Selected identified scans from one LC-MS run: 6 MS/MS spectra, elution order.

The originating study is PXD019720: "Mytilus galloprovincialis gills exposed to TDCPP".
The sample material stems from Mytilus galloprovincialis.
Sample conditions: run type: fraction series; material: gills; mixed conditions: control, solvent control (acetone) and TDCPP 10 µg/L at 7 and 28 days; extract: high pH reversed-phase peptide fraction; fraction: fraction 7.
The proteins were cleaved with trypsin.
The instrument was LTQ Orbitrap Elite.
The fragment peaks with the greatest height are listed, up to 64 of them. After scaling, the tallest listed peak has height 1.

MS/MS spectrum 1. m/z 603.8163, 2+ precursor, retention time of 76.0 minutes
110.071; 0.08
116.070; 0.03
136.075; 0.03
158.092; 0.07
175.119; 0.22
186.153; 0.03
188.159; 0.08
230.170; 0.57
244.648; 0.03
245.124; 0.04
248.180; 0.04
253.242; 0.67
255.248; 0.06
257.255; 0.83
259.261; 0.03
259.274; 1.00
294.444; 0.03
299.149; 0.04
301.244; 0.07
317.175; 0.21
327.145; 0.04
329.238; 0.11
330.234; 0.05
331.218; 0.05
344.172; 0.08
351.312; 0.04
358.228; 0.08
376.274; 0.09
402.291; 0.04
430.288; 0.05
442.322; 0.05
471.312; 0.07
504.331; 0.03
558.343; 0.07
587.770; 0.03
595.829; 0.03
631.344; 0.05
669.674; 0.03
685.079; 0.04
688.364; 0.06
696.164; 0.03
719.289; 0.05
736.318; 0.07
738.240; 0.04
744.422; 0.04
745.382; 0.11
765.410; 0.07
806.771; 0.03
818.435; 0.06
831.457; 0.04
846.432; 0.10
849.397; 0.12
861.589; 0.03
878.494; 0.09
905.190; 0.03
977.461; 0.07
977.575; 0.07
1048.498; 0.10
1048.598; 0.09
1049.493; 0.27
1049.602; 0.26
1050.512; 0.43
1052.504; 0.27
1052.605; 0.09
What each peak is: 175.12 is y1 +R, 736.32 is y6, 849.40 is y7 +I, 358.23 is b1 +(tmt)-Q, 471.31 is b2 +I, 631.34 is b3 +C(cam), 688.36 is b4 +G, 745.38 is b5 +G, 846.43 is b6 +T, 158.09 is y1-NH3, 344.17 is y2-NH3, 719.29 is y6-NH3, 330.23 is a1, 818.44 is a6, 230.17 is tag ion
Rank 1: (tmt)-QIC(cam)GGTWR
ID confidence: probable
Alternative assignments: none found
Formula: C49[13C]4H84N15[15N]O14S
Calculated monoisotopic mass: 1205.6178 Da
Order taken from the database: none

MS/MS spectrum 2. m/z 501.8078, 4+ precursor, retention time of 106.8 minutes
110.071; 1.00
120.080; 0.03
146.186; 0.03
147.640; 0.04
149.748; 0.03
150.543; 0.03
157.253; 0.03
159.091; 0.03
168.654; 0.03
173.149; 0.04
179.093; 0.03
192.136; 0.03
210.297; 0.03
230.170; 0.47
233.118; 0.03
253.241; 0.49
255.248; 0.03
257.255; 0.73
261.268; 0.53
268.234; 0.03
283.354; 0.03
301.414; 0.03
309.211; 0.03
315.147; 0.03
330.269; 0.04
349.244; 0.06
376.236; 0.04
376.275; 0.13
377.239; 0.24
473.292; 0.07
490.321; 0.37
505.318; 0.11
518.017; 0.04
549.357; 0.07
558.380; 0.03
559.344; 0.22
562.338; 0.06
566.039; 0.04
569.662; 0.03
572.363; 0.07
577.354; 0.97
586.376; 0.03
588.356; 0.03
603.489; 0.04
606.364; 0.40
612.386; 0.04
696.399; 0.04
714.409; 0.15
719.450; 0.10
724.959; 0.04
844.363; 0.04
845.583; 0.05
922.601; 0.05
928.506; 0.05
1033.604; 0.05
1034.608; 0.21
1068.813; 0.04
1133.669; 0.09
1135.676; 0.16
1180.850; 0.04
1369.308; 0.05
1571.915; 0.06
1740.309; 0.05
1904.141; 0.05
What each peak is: 376.28 is y1 +K(tmt), 505.32 is y2 +E, 606.36 is y3 +T, 719.45 is y4 +I, 377.24 is b1 +(tmt)-F, 490.32 is b2 +L, 577.35 is b3 +S, 714.41 is b4 +H, 928.51 is b6 +VD, 588.36 is y3-H2O, 559.34 is b3-H2O, 696.40 is b4-H2O, 349.24 is a1, 549.36 is a3, 473.29 is internal DK(tmt), 572.36 is internal VDK(tmt), 586.38 is internal DK(tmt)I, 110.07 is H immonium, 120.08 is F immonium, 230.17 is tag ion
Rank 1: (tmt)-FLSHVDK(tmt)ITEK(tmt)
ID confidence: confident
Alternative assignments: none found
Formula: C84[13C]12H157N18[15N]3O24
Calculated monoisotopic mass: 2003.2024 Da
Order taken from the database: V5-D6

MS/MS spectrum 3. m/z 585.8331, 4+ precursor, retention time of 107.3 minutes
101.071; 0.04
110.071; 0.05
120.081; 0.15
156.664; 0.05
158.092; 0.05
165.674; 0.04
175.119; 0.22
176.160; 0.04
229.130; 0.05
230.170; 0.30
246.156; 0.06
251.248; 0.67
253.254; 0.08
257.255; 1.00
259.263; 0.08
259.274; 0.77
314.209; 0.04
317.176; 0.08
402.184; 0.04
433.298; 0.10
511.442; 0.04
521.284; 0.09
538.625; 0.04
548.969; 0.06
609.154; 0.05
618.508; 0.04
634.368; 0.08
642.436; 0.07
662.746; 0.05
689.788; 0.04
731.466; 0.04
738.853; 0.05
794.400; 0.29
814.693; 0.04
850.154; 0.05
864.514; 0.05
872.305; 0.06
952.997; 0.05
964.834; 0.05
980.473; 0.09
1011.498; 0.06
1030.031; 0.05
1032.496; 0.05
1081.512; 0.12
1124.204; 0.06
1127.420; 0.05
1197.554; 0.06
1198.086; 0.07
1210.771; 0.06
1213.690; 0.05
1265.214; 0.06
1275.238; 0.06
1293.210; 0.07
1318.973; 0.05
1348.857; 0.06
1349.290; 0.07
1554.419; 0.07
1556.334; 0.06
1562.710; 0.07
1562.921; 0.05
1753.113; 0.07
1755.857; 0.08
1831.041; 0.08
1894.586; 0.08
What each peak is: 175.12 is y1 +R, 246.16 is y2 +A, 521.28 is y4 +QF, 634.37 is y5 +L, 794.40 is y6 +C(cam), 980.47 is y7 +W, 158.09 is y1-NH3, 229.13 is y2-NH3, 101.07 is Q immonium, 120.08 is F immonium, 230.17 is tag ion
Rank 1: (tmt)-K(tmt)AEK(tmt)DTWC(cam)LQFAR
ID confidence: confident
Alternative assignments: none found
Formula: C97[13C]12H173N24[15N]3O27S
Calculated monoisotopic mass: 2339.3029 Da
Order taken from the database: K1-T6, Q10-F11

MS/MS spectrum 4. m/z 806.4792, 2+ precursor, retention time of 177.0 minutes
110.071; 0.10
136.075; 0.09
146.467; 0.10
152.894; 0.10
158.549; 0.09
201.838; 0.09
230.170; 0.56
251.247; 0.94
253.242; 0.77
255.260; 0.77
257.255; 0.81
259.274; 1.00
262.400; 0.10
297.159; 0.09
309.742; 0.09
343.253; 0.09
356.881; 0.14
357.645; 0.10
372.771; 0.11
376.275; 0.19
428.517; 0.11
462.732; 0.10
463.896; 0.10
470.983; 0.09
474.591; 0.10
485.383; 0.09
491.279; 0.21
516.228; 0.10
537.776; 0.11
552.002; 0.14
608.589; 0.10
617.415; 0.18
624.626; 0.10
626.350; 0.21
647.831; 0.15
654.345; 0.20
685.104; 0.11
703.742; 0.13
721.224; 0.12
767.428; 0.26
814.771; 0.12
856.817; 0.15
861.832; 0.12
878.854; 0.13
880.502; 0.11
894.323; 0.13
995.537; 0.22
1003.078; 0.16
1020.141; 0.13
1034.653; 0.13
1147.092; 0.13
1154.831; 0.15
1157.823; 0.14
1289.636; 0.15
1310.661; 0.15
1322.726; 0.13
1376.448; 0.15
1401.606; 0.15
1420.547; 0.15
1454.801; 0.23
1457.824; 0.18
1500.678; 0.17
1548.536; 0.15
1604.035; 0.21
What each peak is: 376.28 is y1 +K(tmt), 617.42 is y3 +QI, 491.28 is b2 +(tmt)-FN, 654.35 is b3 +Y, 767.43 is b4 +L, 880.50 is b5 +L, 995.54 is b6 +D, 626.35 is a3, 136.08 is Y immonium, 230.17 is tag ion
Rank 1: (tmt)-FNYLLDQIK(tmt)
ID confidence: probable
Alternative assignments: none found
Formula: C71[13C]8H124N14[15N]2O19
Calculated monoisotopic mass: 1610.9438 Da
Order taken from the database: F1-N2, Q7-I8

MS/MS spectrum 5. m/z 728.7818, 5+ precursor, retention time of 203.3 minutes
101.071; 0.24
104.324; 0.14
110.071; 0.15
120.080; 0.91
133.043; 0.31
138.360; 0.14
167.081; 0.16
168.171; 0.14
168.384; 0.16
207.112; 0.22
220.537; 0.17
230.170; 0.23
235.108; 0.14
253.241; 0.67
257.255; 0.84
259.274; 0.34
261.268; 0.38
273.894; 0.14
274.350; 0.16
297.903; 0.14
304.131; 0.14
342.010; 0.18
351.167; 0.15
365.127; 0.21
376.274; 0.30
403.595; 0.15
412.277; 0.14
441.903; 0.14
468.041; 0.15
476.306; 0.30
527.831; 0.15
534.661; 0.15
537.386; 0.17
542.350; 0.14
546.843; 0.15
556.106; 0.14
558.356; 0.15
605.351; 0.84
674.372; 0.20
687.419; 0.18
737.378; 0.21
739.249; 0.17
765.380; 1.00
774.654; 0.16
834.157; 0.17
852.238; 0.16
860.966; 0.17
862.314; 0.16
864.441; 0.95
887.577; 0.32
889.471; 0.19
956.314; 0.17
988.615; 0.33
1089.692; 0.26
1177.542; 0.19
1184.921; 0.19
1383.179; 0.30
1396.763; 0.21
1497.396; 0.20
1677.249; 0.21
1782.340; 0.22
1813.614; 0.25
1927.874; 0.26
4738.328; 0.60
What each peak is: 376.27 is y1 +K(tmt), 1089.69 is y5, 476.31 is b2 +(tmt)-FV, 605.35 is b3 +E, 765.38 is b4 +C(cam), 864.44 is b5 +V, 1177.54 is b8-NH3, 737.38 is a4, 365.13 is internal C(cam)GF, 101.07 is Q immonium, 120.08 is F immonium, 133.04 is C(cam) immonium, 230.17 is tag ion
Rank 1: (tmt)-FVEC(cam)VQDSFIFSNPSTC(cam)GFVDQLK(tmt)K(tmt)
ID confidence: probable
Alternative assignments: none found
Formula: C156[13C]12H258N35[15N]3O47S2
Calculated monoisotopic mass: 3638.8722 Da
Order taken from the database: F1-V2, Q6-V20, D21-K24

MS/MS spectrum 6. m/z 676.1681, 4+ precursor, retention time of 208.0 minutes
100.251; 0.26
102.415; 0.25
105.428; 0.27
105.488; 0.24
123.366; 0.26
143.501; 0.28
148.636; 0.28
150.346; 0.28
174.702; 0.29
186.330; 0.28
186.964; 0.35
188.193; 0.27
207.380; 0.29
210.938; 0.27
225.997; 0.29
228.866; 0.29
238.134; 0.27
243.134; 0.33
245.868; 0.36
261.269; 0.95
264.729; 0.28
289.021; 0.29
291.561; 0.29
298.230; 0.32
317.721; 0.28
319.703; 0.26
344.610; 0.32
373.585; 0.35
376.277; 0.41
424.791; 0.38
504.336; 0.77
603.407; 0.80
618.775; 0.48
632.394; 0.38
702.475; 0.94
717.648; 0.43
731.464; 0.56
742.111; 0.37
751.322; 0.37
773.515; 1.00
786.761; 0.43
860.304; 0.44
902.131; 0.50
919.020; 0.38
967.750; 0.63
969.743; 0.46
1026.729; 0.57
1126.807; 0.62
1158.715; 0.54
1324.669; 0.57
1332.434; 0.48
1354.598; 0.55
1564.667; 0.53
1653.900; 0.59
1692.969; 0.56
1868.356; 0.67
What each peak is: 376.28 is y1 +K(tmt), 504.34 is y2 +Q, 632.39 is y3 +Q, 731.46 is y4 +V, 603.41 is b3 +(tmt)-LFL, 702.48 is b4 +V, 773.52 is b5 +A
Rank 1: (tmt)-LFLVALEEDK(tmt)LQIVQQK(tmt)
ID confidence: probable
Alternative assignments: none found
Formula: C117[13C]12H216N25[15N]3O33
Calculated monoisotopic mass: 2700.6398 Da
Order taken from the database: L1-L3, L6-I13